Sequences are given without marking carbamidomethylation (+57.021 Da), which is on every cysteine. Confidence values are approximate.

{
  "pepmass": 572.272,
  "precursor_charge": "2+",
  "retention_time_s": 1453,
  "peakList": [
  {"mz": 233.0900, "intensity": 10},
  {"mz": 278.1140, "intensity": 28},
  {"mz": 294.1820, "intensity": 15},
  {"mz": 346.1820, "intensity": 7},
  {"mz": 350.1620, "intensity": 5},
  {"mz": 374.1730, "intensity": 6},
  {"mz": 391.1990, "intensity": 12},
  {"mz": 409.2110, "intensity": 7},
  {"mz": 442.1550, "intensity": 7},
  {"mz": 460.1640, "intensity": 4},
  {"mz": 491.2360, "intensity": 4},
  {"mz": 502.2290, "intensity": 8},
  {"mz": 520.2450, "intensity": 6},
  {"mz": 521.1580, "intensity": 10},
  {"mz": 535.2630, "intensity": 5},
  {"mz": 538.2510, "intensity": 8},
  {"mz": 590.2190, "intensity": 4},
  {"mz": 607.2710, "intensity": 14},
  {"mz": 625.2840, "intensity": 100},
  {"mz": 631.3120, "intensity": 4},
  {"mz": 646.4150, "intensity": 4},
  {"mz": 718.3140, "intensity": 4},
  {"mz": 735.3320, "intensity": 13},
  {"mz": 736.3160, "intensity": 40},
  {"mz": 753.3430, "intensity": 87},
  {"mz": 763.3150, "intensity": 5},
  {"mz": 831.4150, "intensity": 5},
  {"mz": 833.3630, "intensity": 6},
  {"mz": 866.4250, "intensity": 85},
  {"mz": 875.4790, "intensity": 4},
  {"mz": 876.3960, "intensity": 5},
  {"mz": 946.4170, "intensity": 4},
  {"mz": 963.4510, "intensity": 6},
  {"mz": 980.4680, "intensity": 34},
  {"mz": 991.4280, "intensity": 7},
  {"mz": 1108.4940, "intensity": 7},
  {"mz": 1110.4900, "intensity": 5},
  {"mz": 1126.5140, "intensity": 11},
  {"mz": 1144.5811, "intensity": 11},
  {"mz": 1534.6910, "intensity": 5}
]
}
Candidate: YNIQSEDFK
Est. probability: 99%
Elemental formula: C51H74N12O18; Calculated mass: 1142.5244 Da; Matched intensity: 77%; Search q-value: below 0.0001; Source protein: 4-hydroxythreonine-4-phosphate dehydrogenase (SAMN05444388_111148, A0A1M5TIW6); Residues: 128-136; Neutral mass: 1142.529 Da; Stretches of unproven order: F8-K9
Fragment annotation: 294.1820 y2; 409.2110 y3; 538.2510 y4; 625.2840 y5; 753.3430 y6; 866.4250 y7; 980.4680 y8; 278.1140 b2; 391.1990 b3; 735.3320 b6; 520.2450 y4-18; 607.2710 y5-18; 736.3160 y6-17; 963.4510 y8-17; 374.1730 b3-17; 502.2290 b4-17

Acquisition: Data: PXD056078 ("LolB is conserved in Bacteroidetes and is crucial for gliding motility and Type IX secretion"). Sample source (organism): Flavobacterium johnsoniae. Proteins were proteolysed with trypsin. MS/MS acquired on timsTOF Pro.